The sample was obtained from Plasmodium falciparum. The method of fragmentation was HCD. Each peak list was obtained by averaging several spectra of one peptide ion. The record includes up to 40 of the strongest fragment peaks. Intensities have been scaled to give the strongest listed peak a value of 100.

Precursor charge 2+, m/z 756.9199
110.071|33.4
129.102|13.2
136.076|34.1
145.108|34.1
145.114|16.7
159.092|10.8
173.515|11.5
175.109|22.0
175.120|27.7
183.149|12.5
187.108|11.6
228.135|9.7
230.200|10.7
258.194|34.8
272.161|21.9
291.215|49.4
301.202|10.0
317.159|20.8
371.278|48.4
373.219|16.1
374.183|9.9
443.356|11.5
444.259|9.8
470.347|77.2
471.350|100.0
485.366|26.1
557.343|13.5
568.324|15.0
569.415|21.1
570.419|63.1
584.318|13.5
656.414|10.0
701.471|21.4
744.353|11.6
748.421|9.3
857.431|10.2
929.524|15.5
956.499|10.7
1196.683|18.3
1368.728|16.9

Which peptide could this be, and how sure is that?
(itraq4)-GDGPIC(cam)LVLAPTR [99%]

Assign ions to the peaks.
145.108 (intact tag); 175.120 (y(1)+); 317.159 (b(2)+); 373.219 (y(3)+); 374.183 (b(3)+); 444.259 (y(4)+); 557.343 (y(5)+); 584.318 (b(5)+); 656.414 (y(6)+); 744.353 (b(6)+); 748.421 (p-NH3++); 857.431 (b(7)+); 929.524 (y(8)+); 956.499 (b(8)+); 1196.683 (y(11)+)

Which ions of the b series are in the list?
b2, b3, b5, b6, b7 and b8.

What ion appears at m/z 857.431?
m/z 857.431 is assigned as b(7)+, that is, the first 7 residues (GDGPICL), charge 1+.